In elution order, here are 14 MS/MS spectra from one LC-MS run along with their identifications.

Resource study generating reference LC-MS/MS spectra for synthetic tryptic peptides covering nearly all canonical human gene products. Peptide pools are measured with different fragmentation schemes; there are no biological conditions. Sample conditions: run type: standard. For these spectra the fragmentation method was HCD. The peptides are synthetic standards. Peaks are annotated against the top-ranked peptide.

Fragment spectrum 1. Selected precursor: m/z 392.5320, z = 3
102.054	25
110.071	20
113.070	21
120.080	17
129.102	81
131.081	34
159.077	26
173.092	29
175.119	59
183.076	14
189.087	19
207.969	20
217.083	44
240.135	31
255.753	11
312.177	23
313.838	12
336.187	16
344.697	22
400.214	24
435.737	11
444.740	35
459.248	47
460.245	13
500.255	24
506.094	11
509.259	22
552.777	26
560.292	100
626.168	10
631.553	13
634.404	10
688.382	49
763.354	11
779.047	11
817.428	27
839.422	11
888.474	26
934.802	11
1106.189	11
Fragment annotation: [(175.119, "y1"), (312.177, "y2"), (459.248, "y3"), (560.292, "y4"), (688.382, "y5"), (344.697, "y5^2+"), (817.428, "y6"), (888.474, "y7"), (444.740, "y7^2+"), (509.259, "y8^2+"), (552.777, "y9^2+"), (159.077, "b2"), (336.187, "y5-17^2+"), (400.214, "y6-18^2+"), (435.737, "y7-18^2+"), (500.255, "y8-18^2+"), (131.081, "a2"), (189.087, "int SE-28"), (217.083, "int SE"), (102.054, "E immonium"), (110.071, "H immonium"), (120.080, "F immonium")]
Possible identities:
- ASEAEKTFHR: 0.99

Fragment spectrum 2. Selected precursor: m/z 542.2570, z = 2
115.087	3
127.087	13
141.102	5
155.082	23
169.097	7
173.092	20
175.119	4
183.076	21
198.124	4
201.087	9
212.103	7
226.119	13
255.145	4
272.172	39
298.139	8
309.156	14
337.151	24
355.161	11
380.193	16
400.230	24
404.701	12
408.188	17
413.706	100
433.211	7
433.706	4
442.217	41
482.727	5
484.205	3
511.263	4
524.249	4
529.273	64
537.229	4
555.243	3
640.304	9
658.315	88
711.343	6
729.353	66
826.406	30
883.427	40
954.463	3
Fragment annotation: [(175.119, "y1"), (272.172, "y2"), (400.230, "y3"), (529.273, "y4"), (658.315, "y5"), (729.353, "y6"), (826.406, "y7"), (413.706, "y7^2+"), (883.427, "y8"), (442.217, "y8^2+"), (954.463, "y9"), (201.087, "b2"), (355.161, "b4"), (555.243, "b6"), (255.145, "y2-17"), (511.263, "y4-18"), (640.304, "y5-18"), (711.343, "y6-18"), (404.701, "y7-18^2+"), (433.211, "y8-18^2+"), (433.706, "y8-17^2+"), (183.076, "b2-18"), (337.151, "b4-18"), (408.188, "b5-18"), (537.229, "b6-18"), (173.092, "a2"), (127.087, "int GP-28"), (141.102, "int PA-28"), (155.082, "int GP"), (169.097, "int PA"), (198.124, "int QP-28"), (226.119, "int QP"), (298.139, "int PAE"), (484.205, "int EEQP")]
Possible identities:
- EAGPAEEQPR: 0.99

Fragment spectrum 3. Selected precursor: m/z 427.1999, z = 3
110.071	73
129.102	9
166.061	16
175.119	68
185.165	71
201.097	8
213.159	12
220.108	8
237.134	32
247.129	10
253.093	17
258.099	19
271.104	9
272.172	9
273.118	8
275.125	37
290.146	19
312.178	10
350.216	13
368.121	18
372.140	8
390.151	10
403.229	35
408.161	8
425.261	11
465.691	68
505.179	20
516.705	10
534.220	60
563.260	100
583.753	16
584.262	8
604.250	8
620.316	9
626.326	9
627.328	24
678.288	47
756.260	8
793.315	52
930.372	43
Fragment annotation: [(175.119, "y1"), (290.146, "y2"), (403.229, "y3"), (563.260, "y4"), (678.288, "y5"), (793.315, "y6"), (930.372, "y7"), (465.691, "y7^2+"), (534.220, "y8^2+"), (583.753, "y9^2+"), (213.159, "b2"), (350.216, "b3"), (273.118, "y2-17"), (185.165, "a2"), (237.134, "int VH"), (247.129, "int HH-28"), (253.093, "int HD"), (275.125, "int HH"), (368.121, "int HDD"), (390.151, "int HHD"), (505.179, "int HHDD"), (110.071, "H immonium")]
Possible identities:
- LVHHDDC[+57.0215]LDR: 0.99

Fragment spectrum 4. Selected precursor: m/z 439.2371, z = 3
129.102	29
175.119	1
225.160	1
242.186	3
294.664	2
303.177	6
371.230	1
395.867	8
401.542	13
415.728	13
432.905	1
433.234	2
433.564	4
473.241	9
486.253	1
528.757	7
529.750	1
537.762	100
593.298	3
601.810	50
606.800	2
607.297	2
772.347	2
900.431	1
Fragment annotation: [(175.119, "y1"), (303.177, "y2"), (294.664, "y4^2+"), (415.728, "y6^2+"), (473.241, "y7^2+"), (537.762, "y8^2+"), (601.810, "y9^2+"), (401.542, "y9^3+"), (242.186, "b2"), (371.230, "b3"), (486.253, "b4"), (528.757, "y8-18^2+"), (593.298, "y9-17^2+"), (225.160, "b2-17"), (433.234, "precursor-18^3+"), (433.564, "precursor-17^3+")]
Possible identities:
- LKEDLEREQR: 0.99

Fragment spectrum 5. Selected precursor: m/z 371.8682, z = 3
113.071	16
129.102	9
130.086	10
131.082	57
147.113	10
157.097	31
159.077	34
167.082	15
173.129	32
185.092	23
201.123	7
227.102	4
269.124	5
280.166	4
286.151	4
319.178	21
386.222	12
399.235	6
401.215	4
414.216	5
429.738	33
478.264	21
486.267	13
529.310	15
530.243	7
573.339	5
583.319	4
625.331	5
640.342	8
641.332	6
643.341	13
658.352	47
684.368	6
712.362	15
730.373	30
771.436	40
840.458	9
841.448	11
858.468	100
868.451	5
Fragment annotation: [(147.113, "y1"), (529.310, "y4"), (658.352, "y5"), (771.436, "y6"), (386.222, "y6^2+"), (858.468, "y7"), (429.738, "y7^2+"), (478.264, "y8^2+"), (319.178, "y8^3+"), (159.077, "b2"), (129.102, "y1-18"), (130.086, "y1-17"), (640.342, "y5-18"), (840.458, "y7-18"), (841.448, "y7-17"), (131.082, "a2"), (157.097, "int SP-28"), (167.082, "int SP-18"), (173.129, "int SL-28"), (185.092, "int SP"), (201.123, "int SL"), (227.102, "int PE"), (286.151, "int ER"), (399.235, "int LER"), (486.267, "int SLER"), (583.319, "int PSLER")]
Possible identities:
- ASPSLERPEK: 0.99

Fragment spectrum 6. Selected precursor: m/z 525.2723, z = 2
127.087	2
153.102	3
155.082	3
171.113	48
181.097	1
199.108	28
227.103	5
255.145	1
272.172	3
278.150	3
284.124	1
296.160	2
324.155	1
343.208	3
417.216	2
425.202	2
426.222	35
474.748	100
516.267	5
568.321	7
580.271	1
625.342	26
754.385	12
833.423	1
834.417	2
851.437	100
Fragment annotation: [(272.172, "y2"), (343.208, "y3"), (568.321, "y5"), (625.342, "y6"), (754.385, "y7"), (851.437, "y8"), (426.222, "y8^2+"), (474.748, "y9^2+"), (199.108, "b2"), (296.160, "b3"), (425.202, "b4"), (255.145, "y2-17"), (833.423, "y8-18"), (834.417, "y8-17"), (417.216, "y8-18^2+"), (181.097, "b2-18"), (278.150, "b3-18"), (171.113, "a2"), (516.267, "precursor-18^2+"), (127.087, "int GP-28"), (155.082, "int GP"), (227.103, "int PE"), (284.124, "int PEG"), (324.155, "int PPE"), (580.271, "int PEGPQA")]
Possible identities:
- TPPEGPQAPR: 0.99

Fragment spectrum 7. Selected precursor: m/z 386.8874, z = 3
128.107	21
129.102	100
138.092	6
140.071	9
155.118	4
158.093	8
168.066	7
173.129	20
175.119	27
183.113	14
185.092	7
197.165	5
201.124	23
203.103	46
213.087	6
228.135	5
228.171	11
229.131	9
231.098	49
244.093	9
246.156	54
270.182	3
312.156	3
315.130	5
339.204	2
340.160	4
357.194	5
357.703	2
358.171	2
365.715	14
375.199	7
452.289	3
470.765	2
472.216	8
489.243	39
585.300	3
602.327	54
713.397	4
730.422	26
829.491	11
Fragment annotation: [(175.119, "y1"), (246.156, "y2"), (375.199, "y3"), (489.243, "y4"), (602.327, "y5"), (730.422, "y6"), (365.715, "y6^2+"), (829.491, "y7"), (201.124, "b2"), (158.093, "y1-17"), (229.131, "y2-17"), (358.171, "y3-17"), (472.216, "y4-17"), (585.300, "y5-17"), (713.397, "y6-17"), (470.765, "y8-18^2+"), (183.113, "b2-18"), (312.156, "b3-18"), (173.129, "a2"), (203.103, "int TE-28"), (213.087, "int TE-18"), (228.135, "int IN"), (228.171, "int VK"), (231.098, "int TE"), (244.093, "int NE"), (315.130, "int NEA")]
Possible identities:
- VTEVKINEAR: 0.99

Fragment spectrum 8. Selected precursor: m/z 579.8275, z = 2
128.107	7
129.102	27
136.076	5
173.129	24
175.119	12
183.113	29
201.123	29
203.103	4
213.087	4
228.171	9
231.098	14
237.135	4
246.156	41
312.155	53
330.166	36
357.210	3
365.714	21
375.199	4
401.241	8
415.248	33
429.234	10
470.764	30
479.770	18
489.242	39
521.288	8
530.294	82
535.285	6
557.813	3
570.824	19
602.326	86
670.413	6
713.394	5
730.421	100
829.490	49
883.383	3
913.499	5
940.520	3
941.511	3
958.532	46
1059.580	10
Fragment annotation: [(175.119, "y1"), (246.156, "y2"), (375.199, "y3"), (489.242, "y4"), (602.326, "y5"), (730.421, "y6"), (365.714, "y6^2+"), (829.490, "y7"), (415.248, "y7^2+"), (958.532, "y8"), (479.770, "y8^2+"), (1059.580, "y9"), (530.294, "y9^2+"), (201.123, "b2"), (330.166, "b3"), (429.234, "b4"), (670.413, "b6"), (913.499, "b8"), (713.394, "y6-17"), (940.520, "y8-18"), (941.511, "y8-17"), (470.764, "y8-18^2+"), (521.288, "y9-18^2+"), (183.113, "b2-18"), (312.155, "b3-18"), (173.129, "a2"), (401.241, "a4"), (570.824, "precursor-18^2+"), (203.103, "int TE-28"), (213.087, "int TE-18"), (228.171, "int VK"), (231.098, "int TE")]
Possible identities:
- VTEVKINEAR: 0.99

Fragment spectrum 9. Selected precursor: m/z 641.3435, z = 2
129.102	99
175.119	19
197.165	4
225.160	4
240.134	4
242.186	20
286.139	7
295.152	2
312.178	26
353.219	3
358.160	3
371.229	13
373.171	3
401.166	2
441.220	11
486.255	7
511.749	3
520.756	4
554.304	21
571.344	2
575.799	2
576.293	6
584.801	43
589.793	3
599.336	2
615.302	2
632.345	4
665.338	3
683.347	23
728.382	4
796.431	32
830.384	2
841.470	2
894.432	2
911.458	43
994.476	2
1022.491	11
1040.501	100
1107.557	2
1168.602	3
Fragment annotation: [(175.119, "y1"), (312.178, "y2"), (441.220, "y3"), (554.304, "y4"), (683.347, "y5"), (796.431, "y6"), (911.458, "y7"), (1040.501, "y8"), (520.756, "y8^2+"), (1168.602, "y9"), (584.801, "y9^2+"), (242.186, "b2"), (371.229, "b3"), (486.255, "b4"), (599.336, "b5"), (728.382, "b6"), (841.470, "b7"), (295.152, "y2-17"), (665.338, "y5-18"), (894.432, "y7-17"), (1022.491, "y8-18"), (511.749, "y8-18^2+"), (575.799, "y9-18^2+"), (576.293, "y9-17^2+"), (225.160, "b2-17"), (353.219, "b3-18"), (571.344, "a5"), (358.160, "int EDL"), (373.171, "int KED")]
Possible identities:
- LKEDLEIEHR: 0.99

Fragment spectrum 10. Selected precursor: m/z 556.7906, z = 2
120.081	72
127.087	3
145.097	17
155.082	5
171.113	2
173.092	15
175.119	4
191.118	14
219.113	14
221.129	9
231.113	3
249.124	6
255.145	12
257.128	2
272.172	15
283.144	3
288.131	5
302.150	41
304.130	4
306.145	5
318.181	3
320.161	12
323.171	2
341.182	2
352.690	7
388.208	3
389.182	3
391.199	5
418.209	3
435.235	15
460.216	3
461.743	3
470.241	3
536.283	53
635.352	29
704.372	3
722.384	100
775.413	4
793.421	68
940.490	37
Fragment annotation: [(175.119, "y1"), (272.172, "y2"), (435.235, "y3"), (536.283, "y4"), (635.352, "y5"), (318.181, "y5^2+"), (722.384, "y6"), (793.421, "y7"), (940.490, "y8"), (173.092, "b2"), (320.161, "b3"), (391.199, "b4"), (255.145, "y2-17"), (418.209, "y3-17"), (704.372, "y6-18"), (352.690, "y6-18^2+"), (775.413, "y7-18"), (388.208, "y7-18^2+"), (461.743, "y8-18^2+"), (155.082, "b2-18"), (302.150, "b3-18"), (460.216, "b5-18"), (145.097, "a2"), (191.118, "int FA-28"), (219.113, "int FA"), (221.129, "int TF-28"), (231.113, "int TF-18"), (249.124, "int TF"), (306.145, "int FAS"), (120.081, "F immonium")]
Possible identities:
- ATFASVTYPR: 0.99

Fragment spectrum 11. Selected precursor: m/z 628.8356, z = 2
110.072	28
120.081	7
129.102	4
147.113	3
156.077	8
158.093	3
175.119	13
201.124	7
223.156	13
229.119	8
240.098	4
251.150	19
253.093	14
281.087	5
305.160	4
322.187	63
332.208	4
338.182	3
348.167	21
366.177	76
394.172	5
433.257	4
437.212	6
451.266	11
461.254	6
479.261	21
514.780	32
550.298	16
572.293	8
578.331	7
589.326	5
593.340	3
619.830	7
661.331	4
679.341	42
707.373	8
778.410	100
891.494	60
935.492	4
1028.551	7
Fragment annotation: [(175.119, "y1"), (322.187, "y2"), (437.212, "y3"), (550.298, "y4"), (679.341, "y5"), (778.410, "y6"), (891.494, "y7"), (1028.551, "y8"), (514.780, "y8^2+"), (572.293, "y9^2+"), (229.119, "b2"), (366.177, "b3"), (479.261, "b4"), (578.331, "b5"), (707.373, "b6"), (935.492, "b8"), (158.093, "y1-17"), (305.160, "y2-17"), (661.331, "y5-18"), (348.167, "b3-18"), (461.254, "b4-18"), (201.124, "a2"), (338.182, "a3"), (451.266, "a4"), (619.830, "precursor-18^2+"), (223.156, "int HL-28"), (251.150, "int HL"), (253.093, "int DH"), (110.072, "H immonium"), (120.081, "F immonium")]
Possible identities:
- LDHLVEIDFR: 0.99

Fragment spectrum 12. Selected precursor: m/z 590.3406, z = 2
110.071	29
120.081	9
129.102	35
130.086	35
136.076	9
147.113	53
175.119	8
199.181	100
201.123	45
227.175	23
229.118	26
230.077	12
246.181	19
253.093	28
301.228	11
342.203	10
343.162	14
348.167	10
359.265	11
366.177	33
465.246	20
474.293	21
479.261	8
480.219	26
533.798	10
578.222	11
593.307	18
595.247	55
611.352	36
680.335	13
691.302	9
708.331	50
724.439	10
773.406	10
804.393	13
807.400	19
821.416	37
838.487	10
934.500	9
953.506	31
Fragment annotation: [(147.113, "y1"), (246.181, "y2"), (359.265, "y3"), (474.293, "y4"), (611.352, "y5"), (724.439, "y6"), (838.487, "y7"), (953.506, "y8"), (533.798, "y9^2+"), (227.175, "b2"), (342.203, "b3"), (821.416, "b7"), (934.500, "b8"), (129.102, "y1-18"), (130.086, "y1-17"), (804.393, "b7-17"), (199.181, "a2"), (201.123, "int LD-28"), (229.118, "int LD"), (230.077, "int DN"), (253.093, "int HD"), (343.162, "int LDN"), (366.177, "int LHD"), (465.246, "int HDLV"), (479.261, "int LHDL"), (480.219, "int DNLH"), (110.071, "H immonium")]
Possible identities:
- LLDNLHDLVK: 0.99

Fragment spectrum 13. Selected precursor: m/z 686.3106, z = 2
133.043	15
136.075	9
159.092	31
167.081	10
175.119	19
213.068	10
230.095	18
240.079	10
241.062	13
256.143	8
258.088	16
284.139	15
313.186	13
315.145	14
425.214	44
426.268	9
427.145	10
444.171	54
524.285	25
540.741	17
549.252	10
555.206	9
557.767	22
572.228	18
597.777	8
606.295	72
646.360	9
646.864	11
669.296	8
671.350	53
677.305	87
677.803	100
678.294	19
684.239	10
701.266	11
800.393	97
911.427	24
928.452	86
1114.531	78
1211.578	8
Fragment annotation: [(175.119, "y1"), (425.214, "y3"), (524.285, "y4"), (671.350, "y5"), (800.393, "y6"), (928.452, "y7"), (1114.531, "y8"), (557.767, "y8^2+"), (1211.578, "y9"), (606.295, "y9^2+"), (258.088, "b2"), (444.171, "b3"), (572.228, "b4"), (701.266, "b5"), (911.427, "y7-17"), (549.252, "y8-17^2+"), (597.777, "y9-17^2+"), (240.079, "b2-18"), (555.206, "b4-17"), (684.239, "b5-17"), (133.043, "a1"), (230.095, "a2"), (677.305, "precursor-18^2+"), (677.803, "precursor-17^2+"), (256.143, "int PW-28"), (284.139, "int PW"), (315.145, "int WQ"), (136.075, "Y immonium"), (159.092, "W immonium")]
Possible identities:
- C[+57.0215]PWQEFVSYR: 0.99

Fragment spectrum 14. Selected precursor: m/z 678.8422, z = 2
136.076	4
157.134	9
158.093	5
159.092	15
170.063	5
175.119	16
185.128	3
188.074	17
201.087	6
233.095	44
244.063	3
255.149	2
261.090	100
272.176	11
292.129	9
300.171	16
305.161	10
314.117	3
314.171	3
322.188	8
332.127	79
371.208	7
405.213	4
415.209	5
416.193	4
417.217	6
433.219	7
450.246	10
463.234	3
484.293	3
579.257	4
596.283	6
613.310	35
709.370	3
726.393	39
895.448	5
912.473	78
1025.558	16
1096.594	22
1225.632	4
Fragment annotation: [(175.119, "y1"), (322.188, "y2"), (450.246, "y3"), (613.310, "y4"), (726.393, "y5"), (912.473, "y6"), (1025.558, "y7"), (1096.594, "y8"), (1225.632, "y9"), (261.090, "b2"), (332.127, "b3"), (158.093, "y1-17"), (305.161, "y2-17"), (433.219, "y3-17"), (596.283, "y4-17"), (709.370, "y5-17"), (895.448, "y6-17"), (314.117, "b3-18"), (233.095, "a2"), (157.134, "int AI-28"), (185.128, "int AI"), (201.087, "int EA"), (272.176, "int IW-28"), (292.129, "int YQ"), (300.171, "int IW"), (314.171, "int EAI"), (371.208, "int AIW"), (405.213, "int LYQ"), (463.234, "int WLY"), (484.293, "int AIWL"), (136.076, "Y immonium"), (159.092, "W immonium")]
Possible identities:
- MEAIWLYQFR: 0.99